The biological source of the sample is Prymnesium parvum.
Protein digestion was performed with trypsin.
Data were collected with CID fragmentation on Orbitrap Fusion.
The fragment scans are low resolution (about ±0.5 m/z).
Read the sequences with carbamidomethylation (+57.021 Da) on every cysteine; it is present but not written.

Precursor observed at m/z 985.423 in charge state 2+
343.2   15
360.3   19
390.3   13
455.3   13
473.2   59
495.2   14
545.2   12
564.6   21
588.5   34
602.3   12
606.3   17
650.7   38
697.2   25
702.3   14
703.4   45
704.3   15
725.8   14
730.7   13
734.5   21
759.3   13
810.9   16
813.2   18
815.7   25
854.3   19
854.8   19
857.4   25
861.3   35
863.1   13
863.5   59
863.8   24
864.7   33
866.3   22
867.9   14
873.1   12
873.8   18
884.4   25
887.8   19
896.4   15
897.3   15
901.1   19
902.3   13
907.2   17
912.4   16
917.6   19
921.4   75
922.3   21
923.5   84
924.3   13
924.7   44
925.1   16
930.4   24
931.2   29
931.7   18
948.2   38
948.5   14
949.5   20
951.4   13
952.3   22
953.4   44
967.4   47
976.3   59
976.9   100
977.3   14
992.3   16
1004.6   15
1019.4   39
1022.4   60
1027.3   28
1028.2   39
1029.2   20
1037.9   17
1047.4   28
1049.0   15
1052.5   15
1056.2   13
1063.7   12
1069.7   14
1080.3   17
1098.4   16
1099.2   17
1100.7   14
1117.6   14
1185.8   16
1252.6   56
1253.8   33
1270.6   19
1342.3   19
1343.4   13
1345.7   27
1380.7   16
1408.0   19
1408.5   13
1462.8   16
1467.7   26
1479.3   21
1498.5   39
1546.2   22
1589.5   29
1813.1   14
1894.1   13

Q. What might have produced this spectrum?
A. EDEESKDDVGYDDIGGVK - very strong, 99%

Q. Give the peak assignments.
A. 343.2 y4-17, 360.3 y4, 455.3 y5-18, 473.2 y5, 588.5 y6, 703.4 y7, 704.3 y7 iso1, 734.5 y14^2+, 863.5 y16^2+, 866.3 y8, 921.4 y17^2+, 923.5 y9, 924.3 y9 iso1, 930.4 b8-18, 931.2 b8-17, 948.2 b8, 976.3 precursor-18^2+, 1022.4 y10, 1047.4 b9, 1252.6 y12, 1253.8 y12 iso1, 1380.7 y13, 1467.7 y14

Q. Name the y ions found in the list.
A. y4, y5, y6, y7, y8, y9, y10, y12, y13, y14, y16 and y17.

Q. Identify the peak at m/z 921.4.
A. Ion: y17^2+. m/z: 921.4. Corresponds to the last 17 residues (DEESKDDVGYDDIGGVK), charge 2+.